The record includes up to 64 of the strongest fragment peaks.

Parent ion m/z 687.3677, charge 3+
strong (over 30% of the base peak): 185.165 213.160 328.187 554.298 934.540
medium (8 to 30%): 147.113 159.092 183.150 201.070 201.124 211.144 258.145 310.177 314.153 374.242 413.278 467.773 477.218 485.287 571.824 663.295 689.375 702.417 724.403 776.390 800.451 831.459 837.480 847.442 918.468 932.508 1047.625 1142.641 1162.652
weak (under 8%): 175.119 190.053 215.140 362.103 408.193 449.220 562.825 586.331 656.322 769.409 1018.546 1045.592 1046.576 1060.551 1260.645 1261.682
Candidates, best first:
- AAPCIYWLPLTESQIVQK (very likely)
Mods: none | Calculated monoisotopic mass: 2059.0812 Da | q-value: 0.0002 | Protein match: Apoptotic chromatin condensation inducer in the nucleus (Acin1, Q9JIX8) | Protein positions: 1219-1236 | Neutral mass: 2059.081 Da
Annotated peaks:
147.113,y1
159.092,W immonium
258.145,y2-NH3
374.242,y3
562.825,y10-H2O 2+
571.824,y10 2+
702.417,y6
831.459,y7
932.508,y8
1045.592,y9
1142.641,y10
Probable second peptide in the scan: LVDLPLGLPFYK/2 at m/z 687.90, with b2 213.160, y2 310.177, b3 328.187, y4 554.298, y6 724.403, y8 934.540, y9 1047.625, y10 1162.652

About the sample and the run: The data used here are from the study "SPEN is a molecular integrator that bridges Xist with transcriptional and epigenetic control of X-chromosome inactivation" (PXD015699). The sample was taken from Mus musculus. Experimental condition: material: nuclear extract; extract: GFP-trap immunoprecipitate. The sample was digested using trypsin. Mass spectrometer: Q Exactive HF-X. Fragmentation method: HCD.